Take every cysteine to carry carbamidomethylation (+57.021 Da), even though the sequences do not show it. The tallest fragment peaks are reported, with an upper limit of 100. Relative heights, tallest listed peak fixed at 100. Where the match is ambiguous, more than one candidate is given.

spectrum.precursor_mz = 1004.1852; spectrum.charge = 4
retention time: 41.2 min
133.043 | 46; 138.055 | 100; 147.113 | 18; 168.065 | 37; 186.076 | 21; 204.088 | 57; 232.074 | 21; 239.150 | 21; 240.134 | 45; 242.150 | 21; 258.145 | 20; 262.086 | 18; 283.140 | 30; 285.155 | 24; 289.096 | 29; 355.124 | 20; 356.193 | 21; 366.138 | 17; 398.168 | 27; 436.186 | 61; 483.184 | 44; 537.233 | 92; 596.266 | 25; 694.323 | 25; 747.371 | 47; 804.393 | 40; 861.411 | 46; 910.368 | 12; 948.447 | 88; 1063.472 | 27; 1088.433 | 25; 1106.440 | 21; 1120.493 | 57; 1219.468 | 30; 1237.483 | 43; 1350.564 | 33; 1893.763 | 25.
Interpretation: LYDHM(ox)IDDSMICAGNLQKPGQDSCQGDSGGPLTCEK
Match confidence: 90%
Formula: C162H257N47O62S5 | Calculated monoisotopic mass: 4012.7006 Da | Precursor error: +2.8 ppm | Bond coverage: 12 of 35 | From protein: Factor VII-activating protease (HABP2, A0A5F5PJC3) | Location: 441-476 | Protein's organism: Equus caballus | Precursor neutral mass: 4012.712 Da
Peak identities: y4 at 537.233; y9 at 948.447; y3 at 436.186; y11 at 1120.493; y6 at 747.371; y8 at 861.411; imm(C(cam)) at 133.043; b10 at 1237.483; y7 at 804.393; b11 at 1350.564; b10-H2O at 1219.468; int PGQ at 283.140; int CQ at 289.096; y10 at 1063.472; int PGQD at 398.168; b9-H2O at 1088.433; int GNL at 285.155; int NLQ at 356.193; int CA at 232.074; int LQ at 242.150; b9 at 1106.440; y2-H2O at 258.145; y1 at 147.113; int TC at 262.086

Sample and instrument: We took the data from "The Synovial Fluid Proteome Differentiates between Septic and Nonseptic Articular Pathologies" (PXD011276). Sample from Equus caballus. Sample details: material: synovial fluid; health: osteochondrosis; extract: ProteoMiner low-abundance protein enrichment, on-bead tryptic digest. Digest: trypsin. Instrument | Q Exactive.